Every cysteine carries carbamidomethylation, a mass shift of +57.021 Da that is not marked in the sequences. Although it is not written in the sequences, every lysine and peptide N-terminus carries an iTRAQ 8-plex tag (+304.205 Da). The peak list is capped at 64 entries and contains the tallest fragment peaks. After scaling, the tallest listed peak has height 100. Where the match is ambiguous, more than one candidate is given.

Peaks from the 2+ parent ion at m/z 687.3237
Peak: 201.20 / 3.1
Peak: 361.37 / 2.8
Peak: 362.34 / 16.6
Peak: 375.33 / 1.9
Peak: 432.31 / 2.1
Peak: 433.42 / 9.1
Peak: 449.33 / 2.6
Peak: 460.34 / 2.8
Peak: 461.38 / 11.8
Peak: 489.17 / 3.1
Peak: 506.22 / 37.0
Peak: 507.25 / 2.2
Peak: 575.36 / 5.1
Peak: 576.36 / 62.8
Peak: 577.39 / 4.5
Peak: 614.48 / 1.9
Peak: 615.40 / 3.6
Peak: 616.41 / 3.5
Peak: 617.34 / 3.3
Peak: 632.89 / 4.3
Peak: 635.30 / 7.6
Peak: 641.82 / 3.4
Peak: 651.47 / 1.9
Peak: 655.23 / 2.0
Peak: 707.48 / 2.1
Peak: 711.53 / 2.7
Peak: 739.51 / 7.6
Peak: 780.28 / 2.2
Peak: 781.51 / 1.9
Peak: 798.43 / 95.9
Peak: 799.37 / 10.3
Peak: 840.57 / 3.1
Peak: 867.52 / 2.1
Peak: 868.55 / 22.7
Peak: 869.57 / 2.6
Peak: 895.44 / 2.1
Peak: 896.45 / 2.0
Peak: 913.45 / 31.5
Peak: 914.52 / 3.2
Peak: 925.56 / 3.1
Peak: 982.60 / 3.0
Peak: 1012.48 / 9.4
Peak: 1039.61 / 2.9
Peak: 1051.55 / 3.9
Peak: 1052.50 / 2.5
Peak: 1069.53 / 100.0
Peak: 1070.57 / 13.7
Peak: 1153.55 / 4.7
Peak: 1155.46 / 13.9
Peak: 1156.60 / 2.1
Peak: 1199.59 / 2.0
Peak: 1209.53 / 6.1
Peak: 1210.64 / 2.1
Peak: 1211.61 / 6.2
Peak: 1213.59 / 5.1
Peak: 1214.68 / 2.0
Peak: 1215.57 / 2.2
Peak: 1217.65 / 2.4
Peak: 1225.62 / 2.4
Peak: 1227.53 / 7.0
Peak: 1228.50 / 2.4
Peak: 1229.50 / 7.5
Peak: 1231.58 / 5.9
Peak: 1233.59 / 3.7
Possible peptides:
- GVDYEGGGCR (99%)
Modified residues: only the fixed ones | Monoisotopic mass: 1372.6348 Da | Precursor error: -1.4 ppm | Bond coverage: 9 of 9 | Protein: Multifunctional procollagen lysine hydroxylase and glycosyltransferase LH3 (Plod3, Q5U367)
Peak identities:
mz,ion
362.34,b1
432.31,y4-NH3
433.42,a2
449.33,y4
461.38,b2
506.22,y5
507.25,y5 M+1
576.36,b3
577.39,b3 M+1
635.30,y6
711.53,a4
739.51,b4
798.43,y7
799.37,y7 M+1
868.55,b5
869.57,b5 M+1
895.44,y8-H2O
913.45,y8
914.52,y8 M+1
925.56,b6
982.60,b7
1012.48,y9
1039.61,b8
1199.59,b9

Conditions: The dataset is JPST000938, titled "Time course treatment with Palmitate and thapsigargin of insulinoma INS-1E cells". The origin of the sample is Rattus rattus. Experimental condition: material: INS-1E insulinoma cells; strain: INS-1E. Peptides were generated by digestion with trypsin. For these measurements the instrument was LTQ Orbitrap Velos and fragmentation was done by CID. Fragments were measured at unit resolution, so match them within 0.5 m/z.